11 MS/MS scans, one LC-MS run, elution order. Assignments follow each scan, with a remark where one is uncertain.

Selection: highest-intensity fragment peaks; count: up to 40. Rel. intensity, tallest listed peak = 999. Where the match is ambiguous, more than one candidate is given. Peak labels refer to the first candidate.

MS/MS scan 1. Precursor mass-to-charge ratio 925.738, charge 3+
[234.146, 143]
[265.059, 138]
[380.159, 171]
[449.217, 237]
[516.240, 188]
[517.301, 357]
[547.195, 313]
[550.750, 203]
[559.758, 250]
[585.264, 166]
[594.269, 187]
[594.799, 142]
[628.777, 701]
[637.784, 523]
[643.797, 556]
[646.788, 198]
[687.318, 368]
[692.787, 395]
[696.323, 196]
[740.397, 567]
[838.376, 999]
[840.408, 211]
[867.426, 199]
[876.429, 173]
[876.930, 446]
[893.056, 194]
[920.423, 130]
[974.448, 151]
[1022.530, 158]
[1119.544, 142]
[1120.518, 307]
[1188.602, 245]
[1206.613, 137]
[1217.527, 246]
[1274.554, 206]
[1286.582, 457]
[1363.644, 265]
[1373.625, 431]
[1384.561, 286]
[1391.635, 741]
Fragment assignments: 838.376 -> y8+; 1391.635 -> b16+; 740.397 -> y8-H3PO4+; 643.797 -> y13-H3PO4++; 637.784 -> b15-H2O++; 1286.582 -> y13-H3PO4+; 1373.625 -> b16-H2O+; 692.787 -> y13++; 687.318 -> b16-H2O++; 517.301 -> y5+; 547.195 -> PS[+79.9663]PGQ internal; 1120.518 -> y11+; 1384.561 -> y13+; 1363.644 -> a16+; 559.758 -> b13++; 1274.554 -> b15-H2O+; 550.750 -> b13-H2O++; 646.788 -> b15++; 696.323 -> b16++; 516.240 -> b12++; 594.269 -> b14-H2O++; 1022.530 -> y11-H3PO4+; 974.448 -> b11+; 234.146 -> y2+; 265.059 -> PS[+79.9663] internal; 920.423 -> b21-H3PO4++
Top candidate: GAHAHSGPTSAGSSSVPS[+79.9663]PGQPGS[+79.9663]PSVSK
Match probability: 90%
Other contenders: -
Elemental formula: C108H173N35O47P2
Bond coverage: 9 of 28
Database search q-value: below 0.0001
Protein: Protein piccolo (Pclo, Q9QYX7)
Location: 4575-4603
Order not shown by the fragments: G1-A11, P17-S18, P19-Q21, P22-S24, P25-V27, S28-K29

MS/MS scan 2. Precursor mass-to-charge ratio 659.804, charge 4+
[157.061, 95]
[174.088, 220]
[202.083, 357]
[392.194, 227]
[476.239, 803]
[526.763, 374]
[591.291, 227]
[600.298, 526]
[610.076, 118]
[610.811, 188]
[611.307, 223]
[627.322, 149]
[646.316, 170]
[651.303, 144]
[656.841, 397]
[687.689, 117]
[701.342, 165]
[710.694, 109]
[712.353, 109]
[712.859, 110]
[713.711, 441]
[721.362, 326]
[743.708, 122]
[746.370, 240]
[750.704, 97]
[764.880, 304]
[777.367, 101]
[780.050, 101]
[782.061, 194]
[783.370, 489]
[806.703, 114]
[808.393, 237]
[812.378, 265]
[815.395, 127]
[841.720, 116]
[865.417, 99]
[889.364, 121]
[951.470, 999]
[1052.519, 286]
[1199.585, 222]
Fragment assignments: 951.470 -> y8+; 476.239 -> y8++; 600.298 -> y10++; 656.841 -> y11++; 526.763 -> y9++; 202.083 -> b2+; 721.362 -> y12++; 764.880 -> y13++; 1052.519 -> y9+; 812.378 -> y21+++; 808.393 -> y14++; 392.194 -> y6++; 591.291 -> y10-H2O++; 1199.585 -> y10+; 174.088 -> a2+; 646.316 -> y5+; 889.364 -> b8-H2O+; 712.859 -> y12-H2O++ isotope; 712.353 -> y12-H2O++; 865.417 -> y15++
Top candidate: NSSPRS[+79.9663]PTNSSEIFTPAHEENVR
Match probability: 55%
Other contenders: NSS[+79.9663]PRSPTNSSEIFTPAHEENVR (prob. 40%)
Localization is not certain.
Protein: Mapk-regulated corepressor-interacting protein 1 (Mcrip1, Q3UGS4)
Location: 16-38

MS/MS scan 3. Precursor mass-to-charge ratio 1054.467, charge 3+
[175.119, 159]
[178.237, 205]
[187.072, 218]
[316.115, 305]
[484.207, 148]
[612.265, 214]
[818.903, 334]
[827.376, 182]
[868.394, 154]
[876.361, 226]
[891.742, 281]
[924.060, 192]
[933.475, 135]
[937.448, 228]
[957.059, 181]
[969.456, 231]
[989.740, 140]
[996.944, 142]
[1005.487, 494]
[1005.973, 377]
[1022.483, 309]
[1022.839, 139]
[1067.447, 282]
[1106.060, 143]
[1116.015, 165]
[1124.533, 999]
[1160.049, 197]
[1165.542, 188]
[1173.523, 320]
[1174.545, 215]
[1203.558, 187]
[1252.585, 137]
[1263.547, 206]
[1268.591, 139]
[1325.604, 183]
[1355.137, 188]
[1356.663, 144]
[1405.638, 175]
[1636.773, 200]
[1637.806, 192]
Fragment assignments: 1124.533 -> y20-H3PO4++; 818.903 -> y15-H3PO4++; 1173.523 -> y20++; 316.115 -> b3+; 187.072 -> b2+; 612.265 -> PEQEQ internal; 1160.049 -> y21-H3PO4++; 1203.558 -> y22-H3PO4++; 175.119 -> y1+; 484.207 -> PEQE internal; 1268.591 -> y11-H3PO4+; 933.475 -> y8+
Top candidate: GEEVDQSAPEQEQPATVS[+79.9663]HEEEQASTIR
Match probability: 45%
Other contenders: GEEVDQSAPEQEQPATVSHEEEQAS[+79.9663]TIR (prob. 35%); GEEVDQSAPEQEQPATVSHEEEQAST[+79.9663]IR (prob. 10%)
Localization is not certain.
Protein: Band 4.1-like protein 3 (Epb41l3, Q9WV92)
Location: 750-777

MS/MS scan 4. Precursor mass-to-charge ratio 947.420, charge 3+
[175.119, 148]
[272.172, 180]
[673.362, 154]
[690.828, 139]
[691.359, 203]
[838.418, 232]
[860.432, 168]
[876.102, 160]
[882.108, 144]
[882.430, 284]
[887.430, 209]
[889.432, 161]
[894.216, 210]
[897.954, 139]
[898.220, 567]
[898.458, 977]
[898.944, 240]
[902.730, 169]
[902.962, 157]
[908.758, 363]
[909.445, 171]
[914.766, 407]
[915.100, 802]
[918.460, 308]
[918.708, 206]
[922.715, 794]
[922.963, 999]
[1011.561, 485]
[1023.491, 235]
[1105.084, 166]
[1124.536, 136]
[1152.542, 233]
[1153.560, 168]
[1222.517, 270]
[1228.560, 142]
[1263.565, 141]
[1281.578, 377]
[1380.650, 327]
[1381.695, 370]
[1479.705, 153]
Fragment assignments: 915.100 -> parent-H3PO4+++ isotope; 914.766 -> parent-H3PO4+++; 1281.578 -> y11+; 1380.650 -> y12+; 1023.491 -> y9+; 1152.542 -> y10+; 838.418 -> y15++; 1479.705 -> y13+; 175.119 -> y1+; 1263.565 -> b12-H3PO4+; 690.828 -> y12++
Top candidate: KGSIS[+79.9663]STQDT[+79.9663]PVVVEEDC[+57.0215]SLASSKR
Match probability: 15%
Other contenders: KGS[+79.9663]ISSTQDT[+79.9663]PVVVEEDC[+57.0215]SLASSKR (prob. 15%); KGSISS[+79.9663]TQDT[+79.9663]PVVVEEDC[+57.0215]SLASSKR (prob. 15%); KGSIS[+79.9663]S[+79.9663]TQDTPVVVEEDC[+57.0215]SLASSKR (prob. 10%); anything else (prob. 45%)
Localization is not certain.

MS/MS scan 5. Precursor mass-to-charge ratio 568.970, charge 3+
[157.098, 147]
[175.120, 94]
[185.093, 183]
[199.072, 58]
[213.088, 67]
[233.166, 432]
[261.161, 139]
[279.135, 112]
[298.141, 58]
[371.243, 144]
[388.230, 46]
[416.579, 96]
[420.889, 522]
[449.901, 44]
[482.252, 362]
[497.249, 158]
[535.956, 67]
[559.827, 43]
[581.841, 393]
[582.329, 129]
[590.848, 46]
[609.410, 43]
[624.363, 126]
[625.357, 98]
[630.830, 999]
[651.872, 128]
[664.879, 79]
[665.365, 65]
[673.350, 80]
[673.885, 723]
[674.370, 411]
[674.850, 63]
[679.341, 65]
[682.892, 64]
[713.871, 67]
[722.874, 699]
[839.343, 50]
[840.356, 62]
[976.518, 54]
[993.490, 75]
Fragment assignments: 630.830 -> y11++; 673.885 -> y13-H3PO4++; 722.874 -> y13++; 233.166 -> a2+; 581.841 -> y11-H3PO4++; 482.252 -> y13+++; 185.093 -> PS internal; 497.249 -> y8++; 157.098 -> PS-CO internal; 371.243 -> y3+; 261.161 -> b2+; 625.357 -> y12-H3PO4++; 175.120 -> y1+; 993.490 -> y8+; 713.871 -> y13-H2O++; 449.901 -> y12+++
Top candidate: LFPSPGLPTRTS[+79.9663]PVR
Match probability: 75%
Other contenders: LFPSPGLPTRT[+79.9663]SPVR (prob. 10%); LFPSPGLPT[+79.9663]RTSPVR (prob. 5%)
Localization is not certain.
Protein: Patatin-like phospholipase domain-containing protein 6 (Pnpla6, Q3TRM4)
Location: 335-349

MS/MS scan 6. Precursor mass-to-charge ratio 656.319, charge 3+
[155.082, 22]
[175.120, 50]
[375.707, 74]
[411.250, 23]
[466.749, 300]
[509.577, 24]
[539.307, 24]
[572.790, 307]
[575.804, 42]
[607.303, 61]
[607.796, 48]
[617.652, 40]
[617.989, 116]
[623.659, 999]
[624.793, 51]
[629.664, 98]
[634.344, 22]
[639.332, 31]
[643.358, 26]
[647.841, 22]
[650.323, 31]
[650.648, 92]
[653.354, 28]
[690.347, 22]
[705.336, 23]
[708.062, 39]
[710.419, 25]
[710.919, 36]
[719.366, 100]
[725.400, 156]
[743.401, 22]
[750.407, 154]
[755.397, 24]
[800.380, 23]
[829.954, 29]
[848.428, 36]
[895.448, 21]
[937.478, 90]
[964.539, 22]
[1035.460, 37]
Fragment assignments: 623.659 -> parent-H3PO4+++; 572.790 -> y10++; 466.749 -> y8++; 725.400 -> b7-H3PO4+; 719.366 -> y6+; 650.648 -> parent-NH3+++; 937.478 -> b9-H3PO4+; 607.303 -> y11-H3PO4++; 624.793 -> b11++; 175.120 -> y1+; 575.804 -> b11-H3PO4++; 1035.460 -> b9+; 155.082 -> PG internal
Top candidate: RLALSDS[+79.9663]PDGRPGGFWR
Match probability: 90%
Other contenders: -
Elemental formula: C83H128N27O27P
Bond coverage: 4 of 16
Protein: Voltage-gated potassium channel KCNC1 (Kcnc1, P15388)
Location: 154-170
Order not shown by the fragments: R1-S7, P8-D9, G10-R11, P12-W16

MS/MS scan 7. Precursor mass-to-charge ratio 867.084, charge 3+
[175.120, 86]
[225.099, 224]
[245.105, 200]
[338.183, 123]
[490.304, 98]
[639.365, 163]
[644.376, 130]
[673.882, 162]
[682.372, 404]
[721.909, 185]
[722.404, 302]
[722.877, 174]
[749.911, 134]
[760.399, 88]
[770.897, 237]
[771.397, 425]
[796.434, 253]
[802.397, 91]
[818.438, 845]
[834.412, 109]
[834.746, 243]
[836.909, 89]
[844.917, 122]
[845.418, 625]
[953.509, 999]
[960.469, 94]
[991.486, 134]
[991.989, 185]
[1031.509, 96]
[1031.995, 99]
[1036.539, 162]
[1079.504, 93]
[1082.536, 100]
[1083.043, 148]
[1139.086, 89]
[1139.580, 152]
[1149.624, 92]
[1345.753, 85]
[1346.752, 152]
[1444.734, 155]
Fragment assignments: 771.397 -> b14-H3PO4++; 225.099 -> b2+; 991.989 -> y18++ isotope; 1139.580 -> y21-H3PO4++ isotope; 1083.043 -> y20-H3PO4++ isotope; 991.486 -> y18++; 338.183 -> b3+; 1082.536 -> y20-H3PO4++; 1031.509 -> y10+; 960.469 -> y9+; 1139.086 -> y21-H3PO4++; 760.399 -> y7+; 175.120 -> y1+
Top candidate: SHILS[+79.9663]PRNEPLEDAEANVVGSER
Match probability: 90%
Other contenders: -
Elemental formula: C105H172N33O42P
Bond coverage: 7 of 22
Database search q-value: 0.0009
Protein: Neurabin-1 (Ppp1r9a, H3BJD6)
Location: 335-357
Order not shown by the fragments: S1-H2, L4-S5, P6-D13, E15-A16, N17-E22

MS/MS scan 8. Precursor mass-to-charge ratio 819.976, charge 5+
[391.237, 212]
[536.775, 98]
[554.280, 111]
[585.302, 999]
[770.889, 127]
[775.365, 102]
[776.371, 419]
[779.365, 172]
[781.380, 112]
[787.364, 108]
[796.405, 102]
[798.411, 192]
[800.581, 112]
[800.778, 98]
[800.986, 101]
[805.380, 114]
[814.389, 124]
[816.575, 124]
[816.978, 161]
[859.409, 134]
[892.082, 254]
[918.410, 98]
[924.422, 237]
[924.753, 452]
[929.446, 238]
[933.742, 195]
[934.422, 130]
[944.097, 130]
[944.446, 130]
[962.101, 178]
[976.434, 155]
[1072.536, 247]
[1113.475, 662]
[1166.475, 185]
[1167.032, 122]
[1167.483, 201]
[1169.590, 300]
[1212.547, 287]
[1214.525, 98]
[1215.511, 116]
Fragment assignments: 585.302 -> y9++; 1113.475 -> b10+; 924.753 -> y22+++ isotope; 1169.590 -> y9+; 1212.547 -> b11+; 1072.536 -> y8+; 924.422 -> y22+++; 391.237 -> y3+; 962.101 -> y23+++; 779.365 -> PPFYHH internal; 976.434 -> b25+++; 816.575 -> parent-NH3^5; 1215.511 -> y19++; 536.775 -> y8++
Top candidate: [-17.0265]-QIAQSKEDDDVIVNKPHVS[+79.9663]DEEEEEPPFYHHPFK
Match probability: 60%
Other contenders: anything else (prob. 40%)

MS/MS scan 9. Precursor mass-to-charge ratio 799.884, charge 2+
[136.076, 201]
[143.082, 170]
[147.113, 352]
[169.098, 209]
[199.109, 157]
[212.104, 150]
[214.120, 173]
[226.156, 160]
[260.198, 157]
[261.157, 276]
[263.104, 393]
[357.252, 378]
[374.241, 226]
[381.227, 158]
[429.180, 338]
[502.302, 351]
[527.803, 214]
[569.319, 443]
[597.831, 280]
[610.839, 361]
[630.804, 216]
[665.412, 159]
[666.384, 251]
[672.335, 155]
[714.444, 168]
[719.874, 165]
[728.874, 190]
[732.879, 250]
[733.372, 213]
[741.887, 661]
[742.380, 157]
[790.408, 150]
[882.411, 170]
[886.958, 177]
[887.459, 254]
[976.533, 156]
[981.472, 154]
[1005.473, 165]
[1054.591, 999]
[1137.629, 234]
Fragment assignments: 1054.591 -> y9+; 569.319 -> y10-H3PO4++; 263.104 -> b2+; 147.113 -> y1+; 502.302 -> y4+; 261.157 -> y2+; 1137.629 -> y10-H3PO4+; 374.241 -> y3+; 527.803 -> y9++
Top candidate: FDTT[+79.9663]PNELVQLNK
Match probability: 99%
Other contenders: -
Elemental formula: C67H108N17O26P
Bond coverage: 6 of 12
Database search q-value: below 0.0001
Protein: Oxidation resistance protein 1 (Oxr1, Q4KMM3)
Location: 115-127
Order not shown by the fragments: F1-D2, T3-T4, P5-V9

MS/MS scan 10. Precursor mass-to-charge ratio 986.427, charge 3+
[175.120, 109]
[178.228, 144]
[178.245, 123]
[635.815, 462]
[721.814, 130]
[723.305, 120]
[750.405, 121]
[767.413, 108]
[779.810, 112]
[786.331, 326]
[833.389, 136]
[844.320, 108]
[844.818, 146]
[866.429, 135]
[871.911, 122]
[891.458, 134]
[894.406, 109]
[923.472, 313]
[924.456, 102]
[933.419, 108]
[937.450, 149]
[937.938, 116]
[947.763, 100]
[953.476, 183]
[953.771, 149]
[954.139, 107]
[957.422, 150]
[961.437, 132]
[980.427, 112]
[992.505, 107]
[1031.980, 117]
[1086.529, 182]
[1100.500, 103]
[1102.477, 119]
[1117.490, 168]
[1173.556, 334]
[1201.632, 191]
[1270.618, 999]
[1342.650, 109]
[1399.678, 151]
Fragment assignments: 1270.618 -> y12+; 635.815 -> y12++; 1173.556 -> y11+; 923.472 -> y9+; 1086.529 -> y10+; 1117.490 -> b11-H3PO4+; 1399.678 -> y13+; 953.771 -> parent-H3PO4+++; 844.818 -> b15++ isotope; 833.389 -> b7+; 866.429 -> y8+; 961.437 -> b9+; 980.427 -> parent-H2O+++; 779.810 -> b14++; 844.320 -> b15++
Top candidate: MKDSENKGASS[+79.9663]PDMEPSYGGGLFDMVK
Match probability: 70%
Other contenders: MKDSENKGAS[+79.9663]SPDMEPSYGGGLFDMVK (prob. 15%)
Localization is not certain.
Protein: Auxilin (Dnajc6, Q80TZ3)
Location: 26-52

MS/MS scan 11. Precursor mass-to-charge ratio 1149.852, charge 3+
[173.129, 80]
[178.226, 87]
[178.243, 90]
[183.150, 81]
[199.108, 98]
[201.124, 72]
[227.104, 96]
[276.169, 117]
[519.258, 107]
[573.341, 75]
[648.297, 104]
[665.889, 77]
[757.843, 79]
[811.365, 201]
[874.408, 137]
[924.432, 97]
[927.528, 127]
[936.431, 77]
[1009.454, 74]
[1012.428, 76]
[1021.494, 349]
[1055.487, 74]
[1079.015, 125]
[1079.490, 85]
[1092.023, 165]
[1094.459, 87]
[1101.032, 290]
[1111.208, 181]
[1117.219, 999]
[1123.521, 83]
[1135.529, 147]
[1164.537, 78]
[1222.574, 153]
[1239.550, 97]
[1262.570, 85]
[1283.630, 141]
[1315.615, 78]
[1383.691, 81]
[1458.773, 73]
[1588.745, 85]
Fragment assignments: 1021.494 -> y9+; 811.365 -> y7+; 1222.574 -> y11+; 1135.529 -> y10+; 276.169 -> y2+; 519.258 -> y5+; 648.297 -> y6+; 924.432 -> y8+; 1239.550 -> b12-H3PO4+; 173.129 -> a2+; 201.124 -> b2+
Top candidate: SLFGFSGSHSYS[+79.9663]PITVESDFSNPLYEAGDTR
Match probability: 45%
Other contenders: SLFGFS[+79.9663]GSHSYSPITVESDFSNPLYEAGDTR (prob. 10%); SLFGFSGSHS[+79.9663]YSPITVESDFSNPLYEAGDTR (prob. 10%); SLFGFSGSHSYSPITVES[+79.9663]DFSNPLYEAGDTR (prob. 10%); anything else (prob. 25%)
Localization is not certain.

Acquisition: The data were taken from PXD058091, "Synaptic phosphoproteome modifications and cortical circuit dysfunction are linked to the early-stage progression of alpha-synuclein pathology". The sample was obtained from Mus musculus. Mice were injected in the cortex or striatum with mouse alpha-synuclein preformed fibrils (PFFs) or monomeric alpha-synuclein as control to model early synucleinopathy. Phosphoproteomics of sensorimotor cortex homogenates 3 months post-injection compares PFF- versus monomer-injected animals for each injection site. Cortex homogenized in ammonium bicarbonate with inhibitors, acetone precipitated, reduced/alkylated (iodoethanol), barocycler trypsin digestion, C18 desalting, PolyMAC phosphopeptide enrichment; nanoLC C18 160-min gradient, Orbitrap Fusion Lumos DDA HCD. Sample conditions: strain: C57; material: sensorimotor cortex homogenate; treatment: alpha-synuclein preformed fibrils; time: 3 months post-injection; extract: phosphopeptide enrichment (PolyMAC). Proteins were cut into peptides with trypsin. The mass spectrometer used was Orbitrap Fusion Lumos, with HCD as the fragmentation method.